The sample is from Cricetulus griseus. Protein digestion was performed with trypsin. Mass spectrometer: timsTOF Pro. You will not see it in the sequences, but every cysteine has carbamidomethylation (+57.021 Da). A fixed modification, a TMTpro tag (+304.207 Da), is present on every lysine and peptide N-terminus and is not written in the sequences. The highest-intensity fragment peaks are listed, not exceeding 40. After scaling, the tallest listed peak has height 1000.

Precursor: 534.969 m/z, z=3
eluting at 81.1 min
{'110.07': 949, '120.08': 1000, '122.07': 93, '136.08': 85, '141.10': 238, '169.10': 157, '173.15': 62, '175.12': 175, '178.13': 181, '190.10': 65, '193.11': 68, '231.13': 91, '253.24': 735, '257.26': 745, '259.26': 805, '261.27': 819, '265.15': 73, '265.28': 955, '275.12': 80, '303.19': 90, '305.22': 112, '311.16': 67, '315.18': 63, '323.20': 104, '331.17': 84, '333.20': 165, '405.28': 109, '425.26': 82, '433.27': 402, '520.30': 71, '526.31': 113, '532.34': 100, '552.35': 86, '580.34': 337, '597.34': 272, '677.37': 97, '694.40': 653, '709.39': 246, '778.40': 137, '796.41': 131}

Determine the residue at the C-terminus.
It is arginine (R).

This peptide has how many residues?
It contains 11 residues.

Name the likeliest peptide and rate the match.
QFESLPATHIR
Confidence: 0.99
Not ruled out: none in contention

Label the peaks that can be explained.
120.08 -> imm. F | 110.07 -> imm. H | 694.40 -> y6 | 433.27 -> b1 | 580.34 -> b2 | 597.34 -> y5 | 709.39 -> b3 | 141.10 -> int. PA-CO | 175.12 -> y1 | 169.10 -> int. PA | 778.40 -> b4-H2O | 796.41 -> b4 | 526.31 -> y4 | 405.28 -> a1 | 677.37 -> y6-NH3 | 552.35 -> a2 | 425.26 -> y3

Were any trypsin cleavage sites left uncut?
No site was missed.

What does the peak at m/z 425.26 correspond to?
The signal at m/z 425.26 is annotated y3: the last 3 residues (HIR), charge 1+.

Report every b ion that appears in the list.
b1, b2, b3 and b4.